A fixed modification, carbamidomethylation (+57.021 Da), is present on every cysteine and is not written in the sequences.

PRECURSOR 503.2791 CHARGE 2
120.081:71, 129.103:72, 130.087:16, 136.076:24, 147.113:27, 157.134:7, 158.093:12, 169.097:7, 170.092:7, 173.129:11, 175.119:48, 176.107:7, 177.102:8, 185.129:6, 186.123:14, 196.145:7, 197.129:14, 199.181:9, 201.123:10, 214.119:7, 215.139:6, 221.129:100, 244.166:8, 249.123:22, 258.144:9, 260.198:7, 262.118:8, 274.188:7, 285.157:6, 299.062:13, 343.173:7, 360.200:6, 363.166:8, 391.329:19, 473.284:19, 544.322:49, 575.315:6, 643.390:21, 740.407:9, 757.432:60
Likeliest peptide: TFNVALNAR (almost certain)
PTMs: none
Matched intensity: 62%
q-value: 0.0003
Neutral mass: 1004.544 Da
Stretches of unproven order: T1-F2, N7-A8
What each peak is:
* 175.119 = y1+
* 360.200 = y3+
* 473.284 = y4+
* 544.322 = y5+
* 643.390 = y6+
* 757.432 = y7+
* 249.123 = b2+
* 363.166 = b3+
* 158.093 = y1-NH3+
* 343.173 = y3-NH3+
* 740.407 = y7-NH3+
* 221.129 = a2+
* 157.134 = internal AL-CO
* 185.129 = internal AL
* 186.123 = internal NV-CO
* 214.119 = internal NV
* 262.118 = internal FN
* 285.157 = internal NVA
* 120.081 = imm. F

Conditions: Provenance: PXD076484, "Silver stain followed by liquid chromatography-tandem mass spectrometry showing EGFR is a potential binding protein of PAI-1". The origin of the sample is Homo sapiens. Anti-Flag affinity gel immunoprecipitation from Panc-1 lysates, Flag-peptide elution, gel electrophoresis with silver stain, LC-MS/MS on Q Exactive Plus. Conditions of this sample: strain: Panc-1; material: pancreatic ductal adenocarcinoma cells; treatment: pull-down with bait Flag-PAI-1; extract: anti-Flag immunoprecipitate. Cleaved with trypsin. Instrument: Q Exactive Plus; fragmentation: HCD.